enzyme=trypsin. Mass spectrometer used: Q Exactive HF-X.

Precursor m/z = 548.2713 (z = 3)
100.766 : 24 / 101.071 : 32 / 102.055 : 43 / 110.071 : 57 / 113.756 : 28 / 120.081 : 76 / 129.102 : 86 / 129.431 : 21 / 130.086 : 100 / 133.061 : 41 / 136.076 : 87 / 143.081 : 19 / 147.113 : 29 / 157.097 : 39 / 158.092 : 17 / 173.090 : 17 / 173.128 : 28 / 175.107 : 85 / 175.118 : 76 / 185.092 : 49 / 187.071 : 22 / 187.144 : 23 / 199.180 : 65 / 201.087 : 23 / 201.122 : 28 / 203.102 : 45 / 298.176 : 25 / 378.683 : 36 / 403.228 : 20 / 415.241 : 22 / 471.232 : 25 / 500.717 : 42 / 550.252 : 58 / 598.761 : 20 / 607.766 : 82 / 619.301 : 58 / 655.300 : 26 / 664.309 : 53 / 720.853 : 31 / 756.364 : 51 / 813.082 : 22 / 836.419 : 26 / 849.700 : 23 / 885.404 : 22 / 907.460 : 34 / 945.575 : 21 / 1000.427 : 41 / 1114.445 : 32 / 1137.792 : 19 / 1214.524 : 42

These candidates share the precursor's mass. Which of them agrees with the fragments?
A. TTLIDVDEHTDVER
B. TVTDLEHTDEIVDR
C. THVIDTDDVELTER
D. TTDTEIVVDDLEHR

It's A: TTLIDVDEHTDVER. Matched fragment ions of the b and y series: 14 for A, 2 for B, 1 for C and 3 for D.

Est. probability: 0.99
Identified fragments: 102.055 [immonium E] | 110.071 [immonium H] | 158.092 [y1-NH3] | 175.107 [a2] | 175.118 [y1] | 185.092 [b2-H2O] | 203.102 [b2] | 298.176 [b3-H2O] | 378.683 [y6²⁺] | 403.228 [y3] | 500.717 [y8²⁺] | 550.252 [y9²⁺] | 598.761 [y10-H2O²⁺] | 607.766 [y10²⁺] | 619.301 [y5] | 655.300 [y11-H2O²⁺] | 664.309 [y11²⁺] | 720.853 [y12²⁺] | 756.364 [y6] | 885.404 [y7] | 1000.427 [y8] | 1214.524 [y10]